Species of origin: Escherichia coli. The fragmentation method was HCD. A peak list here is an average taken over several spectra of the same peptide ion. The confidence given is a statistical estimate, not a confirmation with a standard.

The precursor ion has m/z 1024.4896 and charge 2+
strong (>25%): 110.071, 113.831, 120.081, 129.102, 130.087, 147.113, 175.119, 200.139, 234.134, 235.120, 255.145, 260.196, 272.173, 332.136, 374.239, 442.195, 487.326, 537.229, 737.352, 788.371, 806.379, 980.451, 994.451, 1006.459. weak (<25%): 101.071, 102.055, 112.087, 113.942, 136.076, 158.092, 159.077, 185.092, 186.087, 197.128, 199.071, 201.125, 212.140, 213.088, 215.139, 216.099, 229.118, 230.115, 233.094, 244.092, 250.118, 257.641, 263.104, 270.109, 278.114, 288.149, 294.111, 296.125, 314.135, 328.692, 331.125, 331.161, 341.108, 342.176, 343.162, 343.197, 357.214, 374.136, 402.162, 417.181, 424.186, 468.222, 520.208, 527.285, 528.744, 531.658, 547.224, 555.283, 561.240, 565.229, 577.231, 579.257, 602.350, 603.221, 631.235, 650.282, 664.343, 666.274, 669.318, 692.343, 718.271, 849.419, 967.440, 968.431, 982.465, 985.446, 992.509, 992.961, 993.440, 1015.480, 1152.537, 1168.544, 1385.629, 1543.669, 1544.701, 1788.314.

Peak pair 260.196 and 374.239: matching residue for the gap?
The observed gap, 114.043, agrees with the residue mass of asparagine (N), 114.043.

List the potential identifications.
HPDTQLNY(+15.99)ANEFDLNIK (prob. 99%)

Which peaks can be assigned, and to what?
147.11 -> y1, 260.20 -> y2, 374.24 -> y3, 487.33 -> y4, 602.35 -> y5, 992.51 -> y8, 235.12 -> b2, 579.26 -> b5, 692.34 -> b6, 806.38 -> b7, 985.45 -> b8, 528.74 -> b9++, 650.28 -> b11++, 129.10 -> y1-H2O, 130.09 -> y1-NH3, 357.21 -> y3-NH3, 332.14 -> b3-H2O, 561.24 -> b5-H2O, 788.37 -> b7-H2O, 967.44 -> b8-H2O, 968.43 -> b8-NH3, 1152.54 -> b10-H2O, 1543.67 -> b13-H2O, 664.34 -> a6, 1015.48 -> prec-H2O++, 296.13 -> int PDT-H2O, 314.14 -> int PDT, 343.16 -> int DLN, 343.20 -> int TQL, 442.20 -> int PDTQ, 555.28 -> int PDTQL, 669.32 -> int PDTQLN, 101.07 -> immonium Q, 102.06 -> immonium E, 110.07 -> immonium H, 120.08 -> immonium F, 136.08 -> immonium Y

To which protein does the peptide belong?
Protease 7 (ompT, P09169), residues 121 to 137.